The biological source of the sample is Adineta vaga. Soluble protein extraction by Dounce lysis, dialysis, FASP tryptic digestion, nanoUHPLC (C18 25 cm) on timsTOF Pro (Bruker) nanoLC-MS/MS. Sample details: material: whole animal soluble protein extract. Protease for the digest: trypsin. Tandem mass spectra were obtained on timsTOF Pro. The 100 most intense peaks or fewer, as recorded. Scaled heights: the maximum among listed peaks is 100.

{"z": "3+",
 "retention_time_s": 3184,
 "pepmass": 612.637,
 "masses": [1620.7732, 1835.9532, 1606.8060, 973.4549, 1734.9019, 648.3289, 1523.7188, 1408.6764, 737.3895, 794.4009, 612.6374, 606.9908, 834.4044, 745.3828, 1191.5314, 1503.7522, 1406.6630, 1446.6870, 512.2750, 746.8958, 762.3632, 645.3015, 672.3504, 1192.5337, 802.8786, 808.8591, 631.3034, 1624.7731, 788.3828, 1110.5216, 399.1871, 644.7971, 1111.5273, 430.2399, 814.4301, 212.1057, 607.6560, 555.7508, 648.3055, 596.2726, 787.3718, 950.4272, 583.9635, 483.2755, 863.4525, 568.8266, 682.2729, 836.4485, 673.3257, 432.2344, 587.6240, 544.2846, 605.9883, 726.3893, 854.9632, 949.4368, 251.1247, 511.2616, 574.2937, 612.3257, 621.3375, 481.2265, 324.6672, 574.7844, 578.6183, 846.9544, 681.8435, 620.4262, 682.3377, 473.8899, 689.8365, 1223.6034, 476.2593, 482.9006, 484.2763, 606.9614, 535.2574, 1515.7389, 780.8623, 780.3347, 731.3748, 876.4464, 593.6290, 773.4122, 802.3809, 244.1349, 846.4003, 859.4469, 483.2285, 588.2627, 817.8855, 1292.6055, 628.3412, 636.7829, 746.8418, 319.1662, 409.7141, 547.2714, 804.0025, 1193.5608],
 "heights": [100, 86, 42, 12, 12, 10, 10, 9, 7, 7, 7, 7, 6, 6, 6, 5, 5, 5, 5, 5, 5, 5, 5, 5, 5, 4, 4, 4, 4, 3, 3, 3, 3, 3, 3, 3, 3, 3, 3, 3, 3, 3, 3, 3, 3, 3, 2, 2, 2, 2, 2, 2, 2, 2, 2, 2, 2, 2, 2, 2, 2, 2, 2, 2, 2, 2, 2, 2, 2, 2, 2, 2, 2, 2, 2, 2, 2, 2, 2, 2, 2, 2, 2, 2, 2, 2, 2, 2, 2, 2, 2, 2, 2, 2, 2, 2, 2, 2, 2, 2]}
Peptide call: SKPNWLHWDQNPWK
ID confidence: 0.99
Runners-up: -
Mods: none | Elemental formula: C87H118N24O21 | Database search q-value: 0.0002 | Precursor neutral mass: 1834.889 Da
Matched peaks: 430.2399: y3 | 432.2344: b7++ | 544.2846: y4 | 555.7508: y8++ | 596.2726: b5-NH3 | 606.9614: prec-NH3+++ | 612.6374: prec+++ | 648.3289: internal PNWLH | 672.3504: y5 | 726.3893: b6 | 762.3632: y11++ | 787.3718: y6 | 802.3809: y12-NH3++ | 834.4044: internal PNWLHW | 863.4525: b7 | 973.4549: y7 | 1110.5216: y8 | 1111.5273: y8 isotope | 1223.6034: y9 | 1292.6055: b10 | 1406.6630: b11 | 1523.7188: y11 | 1620.7732: y12